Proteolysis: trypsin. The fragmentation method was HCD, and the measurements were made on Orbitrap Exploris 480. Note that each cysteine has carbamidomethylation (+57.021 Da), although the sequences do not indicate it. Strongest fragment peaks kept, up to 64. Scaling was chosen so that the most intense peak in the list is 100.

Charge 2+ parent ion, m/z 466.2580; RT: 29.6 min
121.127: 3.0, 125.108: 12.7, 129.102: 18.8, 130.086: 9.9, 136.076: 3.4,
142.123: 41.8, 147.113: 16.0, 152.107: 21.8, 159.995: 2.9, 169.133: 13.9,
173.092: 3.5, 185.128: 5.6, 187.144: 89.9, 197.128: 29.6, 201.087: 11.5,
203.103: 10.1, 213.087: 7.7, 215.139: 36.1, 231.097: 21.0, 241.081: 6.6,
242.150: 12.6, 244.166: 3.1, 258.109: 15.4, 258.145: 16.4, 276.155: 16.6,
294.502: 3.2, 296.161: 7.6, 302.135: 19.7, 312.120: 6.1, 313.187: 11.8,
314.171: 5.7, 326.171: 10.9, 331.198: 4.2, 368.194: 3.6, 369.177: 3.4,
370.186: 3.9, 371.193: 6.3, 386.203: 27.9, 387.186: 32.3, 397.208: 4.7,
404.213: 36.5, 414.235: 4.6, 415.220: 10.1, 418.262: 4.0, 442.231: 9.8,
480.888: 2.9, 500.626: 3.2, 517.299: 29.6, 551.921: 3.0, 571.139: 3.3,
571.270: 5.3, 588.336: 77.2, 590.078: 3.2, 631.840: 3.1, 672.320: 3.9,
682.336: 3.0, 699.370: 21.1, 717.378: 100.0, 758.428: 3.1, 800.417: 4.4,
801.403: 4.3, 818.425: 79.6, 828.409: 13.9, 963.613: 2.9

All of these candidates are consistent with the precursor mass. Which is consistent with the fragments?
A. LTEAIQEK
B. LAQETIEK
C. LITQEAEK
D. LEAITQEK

LTEAIQEK, listed as A. Ion matches (b and y): 9 for A, 6 for B, 3 for C and 5 for D.

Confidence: very high
What each peak is: 147.113 y1 | 276.155 y2 | 404.213 y3 | 517.299 y4 | 588.336 y5 | 717.378 y6 | 818.425 y7 | 215.139 b2 | 415.220 b4 | 129.102 y1-H2O | 130.086 y1-NH3 | 258.145 y2-H2O | 386.203 y3-H2O | 387.186 y3-NH3 | 699.370 y6-H2O | 800.417 y7-H2O | 801.403 y7-NH3 | 197.128 b2-H2O | 326.171 b3-H2O | 397.208 b4-H2O | 187.144 a2 | 173.092 int. EA-CO | 185.128 int. AI | 201.087 int. EA | 203.103 int. TE-CO | 213.087 int. TE-H2O | 231.097 int. TE | 242.150 int. IQ | 258.109 int. QE | 296.161 int. EAI-H2O | 302.135 int. TEA | 313.187 int. AIQ | 314.171 int. EAI | 371.193 int. IQE | 442.231 int. EAIQ